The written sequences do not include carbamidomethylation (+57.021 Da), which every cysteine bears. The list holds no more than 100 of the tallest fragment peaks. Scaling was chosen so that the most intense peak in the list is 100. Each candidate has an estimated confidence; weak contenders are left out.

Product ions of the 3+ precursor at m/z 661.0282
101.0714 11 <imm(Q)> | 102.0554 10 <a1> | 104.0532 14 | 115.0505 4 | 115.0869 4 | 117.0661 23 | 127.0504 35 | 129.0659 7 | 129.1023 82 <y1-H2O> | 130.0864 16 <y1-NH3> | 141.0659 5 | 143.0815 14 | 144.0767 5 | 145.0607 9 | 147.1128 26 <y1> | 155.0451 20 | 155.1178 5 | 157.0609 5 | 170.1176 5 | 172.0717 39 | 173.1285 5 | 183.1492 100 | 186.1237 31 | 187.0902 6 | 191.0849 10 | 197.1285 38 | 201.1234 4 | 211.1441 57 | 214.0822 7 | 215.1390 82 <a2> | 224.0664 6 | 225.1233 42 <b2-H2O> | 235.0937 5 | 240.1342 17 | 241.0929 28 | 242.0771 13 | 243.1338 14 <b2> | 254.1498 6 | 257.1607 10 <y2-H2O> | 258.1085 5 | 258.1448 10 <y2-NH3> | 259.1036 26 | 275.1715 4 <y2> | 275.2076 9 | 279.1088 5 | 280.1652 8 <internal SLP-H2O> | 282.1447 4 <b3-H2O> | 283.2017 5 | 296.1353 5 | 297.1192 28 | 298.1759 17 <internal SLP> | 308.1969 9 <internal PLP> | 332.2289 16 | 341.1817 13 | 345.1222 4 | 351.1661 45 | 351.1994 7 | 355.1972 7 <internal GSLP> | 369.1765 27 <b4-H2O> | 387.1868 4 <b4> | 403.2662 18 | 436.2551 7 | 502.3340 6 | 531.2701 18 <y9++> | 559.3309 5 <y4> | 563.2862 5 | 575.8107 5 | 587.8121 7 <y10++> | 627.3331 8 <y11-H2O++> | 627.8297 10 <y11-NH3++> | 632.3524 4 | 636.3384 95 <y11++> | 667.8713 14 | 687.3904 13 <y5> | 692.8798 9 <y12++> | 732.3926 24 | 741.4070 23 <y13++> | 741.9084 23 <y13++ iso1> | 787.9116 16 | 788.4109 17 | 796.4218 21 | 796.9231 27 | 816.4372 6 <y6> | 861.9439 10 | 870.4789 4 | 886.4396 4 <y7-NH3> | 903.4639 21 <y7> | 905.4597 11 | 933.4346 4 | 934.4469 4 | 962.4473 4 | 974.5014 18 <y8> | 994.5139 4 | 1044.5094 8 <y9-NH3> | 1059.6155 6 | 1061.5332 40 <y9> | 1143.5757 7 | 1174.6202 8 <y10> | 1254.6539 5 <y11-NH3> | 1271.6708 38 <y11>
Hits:
1) ELGSLPLPLSASEQRQQK (very strong)
Mass error: -0.6 ppm
Protein match: Syntaxin-12 (Stx12, Q9ER00)
Position in protein: 83-100
Neutral mass: 1980.063 Da
Residues the ladder does not order: E1-L2, G3-S4, R15-Q16
Looks chimeric with: GNSMQEALRFGCQVAGKK, 3+, precursor 661.00. Ions: 172.0717 b2, 259.1036 b3, 275.2076 y2, 332.2289 y3, 403.2662 y4, 502.3340 y5, 994.5139 y9

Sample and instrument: organism=Mus musculus. Conditions of this sample: fraction: SAX fraction pH 11. Digest: trypsin. Fragmentation used: HCD.